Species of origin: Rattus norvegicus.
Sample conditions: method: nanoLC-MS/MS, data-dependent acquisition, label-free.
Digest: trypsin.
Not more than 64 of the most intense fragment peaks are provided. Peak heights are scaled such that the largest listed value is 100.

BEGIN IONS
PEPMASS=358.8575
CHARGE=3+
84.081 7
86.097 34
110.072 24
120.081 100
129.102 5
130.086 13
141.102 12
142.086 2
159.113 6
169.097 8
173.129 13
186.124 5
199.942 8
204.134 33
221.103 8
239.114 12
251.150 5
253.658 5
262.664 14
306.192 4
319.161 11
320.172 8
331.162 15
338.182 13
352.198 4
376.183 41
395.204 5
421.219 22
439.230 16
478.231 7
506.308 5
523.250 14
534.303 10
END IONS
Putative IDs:
1) SIHTLFGD[Carbamidomethyl]K	0.45
2) SIHTLFGDK[Carbamidomethyl]	0.20
3) SLHTLFGD[Carbamidomethyl]K	0.10
4) none of these	0.25
Measured neutral mass: 1073.551 Da
Interpreted peaks under the best match: 120.081 -> Imm-F; 376.183 -> y3+; 86.097 -> Imm-L/I; 110.072 -> Imm-H; 421.219 -> b4-H2O+; 439.230 -> b4+; 523.250 -> y4+; 338.182 -> b3+; 130.086 -> y1-NH3+; 173.129 -> a2+; 239.114 -> HT internal; 319.161 -> y2+; 534.303 -> b5-H2O+; 221.103 -> HT-H2O internal; 320.172 -> b3-H2O+; 84.081 -> Imm-K-NH3; 251.150 -> IH internal; 129.102 -> y1-H2O+; 352.198 -> IHT internal